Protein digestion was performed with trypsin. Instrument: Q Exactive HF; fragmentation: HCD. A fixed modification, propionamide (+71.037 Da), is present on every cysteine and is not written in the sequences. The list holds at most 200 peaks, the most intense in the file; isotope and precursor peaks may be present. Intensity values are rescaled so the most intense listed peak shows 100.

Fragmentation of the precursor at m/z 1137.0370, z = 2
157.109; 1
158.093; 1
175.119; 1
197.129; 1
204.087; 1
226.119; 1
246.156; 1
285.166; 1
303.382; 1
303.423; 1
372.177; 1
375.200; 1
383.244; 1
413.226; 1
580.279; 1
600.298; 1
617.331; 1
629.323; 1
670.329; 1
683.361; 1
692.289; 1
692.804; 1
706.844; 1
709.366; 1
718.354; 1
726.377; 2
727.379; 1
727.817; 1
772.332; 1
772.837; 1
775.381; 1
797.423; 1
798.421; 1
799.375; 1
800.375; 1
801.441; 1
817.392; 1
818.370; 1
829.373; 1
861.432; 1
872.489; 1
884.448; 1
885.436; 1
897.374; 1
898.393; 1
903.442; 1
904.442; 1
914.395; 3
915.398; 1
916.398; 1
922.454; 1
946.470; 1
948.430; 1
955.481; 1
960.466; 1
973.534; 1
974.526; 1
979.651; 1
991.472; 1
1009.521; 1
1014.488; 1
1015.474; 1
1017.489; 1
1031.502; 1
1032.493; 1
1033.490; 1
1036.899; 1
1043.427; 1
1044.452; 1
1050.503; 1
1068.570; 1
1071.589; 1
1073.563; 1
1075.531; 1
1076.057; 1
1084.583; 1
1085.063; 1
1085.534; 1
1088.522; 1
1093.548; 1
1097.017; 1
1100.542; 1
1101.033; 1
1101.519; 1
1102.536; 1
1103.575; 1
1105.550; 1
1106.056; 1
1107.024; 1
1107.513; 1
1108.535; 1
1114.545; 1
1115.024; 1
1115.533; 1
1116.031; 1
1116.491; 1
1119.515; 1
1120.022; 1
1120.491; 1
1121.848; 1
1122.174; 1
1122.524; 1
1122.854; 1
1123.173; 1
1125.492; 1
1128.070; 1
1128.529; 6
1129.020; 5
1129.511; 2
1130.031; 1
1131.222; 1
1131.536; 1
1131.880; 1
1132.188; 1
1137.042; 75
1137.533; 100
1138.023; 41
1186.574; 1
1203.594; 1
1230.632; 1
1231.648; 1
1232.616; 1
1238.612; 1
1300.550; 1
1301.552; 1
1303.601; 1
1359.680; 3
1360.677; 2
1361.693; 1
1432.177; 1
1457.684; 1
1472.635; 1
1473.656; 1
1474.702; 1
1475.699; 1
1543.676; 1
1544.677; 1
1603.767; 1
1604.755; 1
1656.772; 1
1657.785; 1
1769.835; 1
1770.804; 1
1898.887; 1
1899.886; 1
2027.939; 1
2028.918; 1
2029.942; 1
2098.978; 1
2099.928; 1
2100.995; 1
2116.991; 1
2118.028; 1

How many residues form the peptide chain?
Residue count: 19.

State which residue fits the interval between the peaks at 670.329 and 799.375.
Gap 129.046: glutamate (E), residue mass 129.043.

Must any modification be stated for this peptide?
No, there is none to report.

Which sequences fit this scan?
RQQQEEDEQETAALLEEAR
Confidence in the match: 99%

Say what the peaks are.
y1-H2O = 157.109; y1-NH3 = 158.093; y1 = 175.119; y2 = 246.156; b2 = 285.166; internal LEE = 372.177; y3 = 375.200; b3 = 413.226; y5-NH3 = 600.298; y5 = 617.331; b5 = 670.329; b11-H2O(2+) = 692.289; b12-H2O(2+) = 727.817; b13(2+) = 772.332; b13(2+)+i = 772.837; b6 = 799.375; b6+i = 800.375; y7 = 801.441; y8 = 872.489; b15(2+) = 885.436; b7-NH3 = 897.374; b7 = 914.395; b7+i = 915.398; b7+2i = 916.398; y9 = 973.534; b8 = 1043.427; y10-H2O = 1084.583; y10-NH3 = 1085.534; p-NH3(2+) = 1128.529; p-NH3(2+)+i = 1129.020; p(2+) = 1137.042; y11 = 1230.632; b10 = 1300.550; b10+i = 1301.552; y12 = 1359.680; y12+i = 1360.677; y13-NH3 = 1457.684; b12 = 1472.635; y13 = 1474.702; y13+i = 1475.699; b13 = 1543.676; b13+i = 1544.677; y14 = 1603.767; b14 = 1656.772; b14+i = 1657.785; b15 = 1769.835; b16 = 1898.887; b16+i = 1899.886; b17 = 2027.939; b18 = 2098.978; y18-NH3 = 2099.928; y18 = 2116.991

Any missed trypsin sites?
Cleavage did not occur after R1; the total is 1.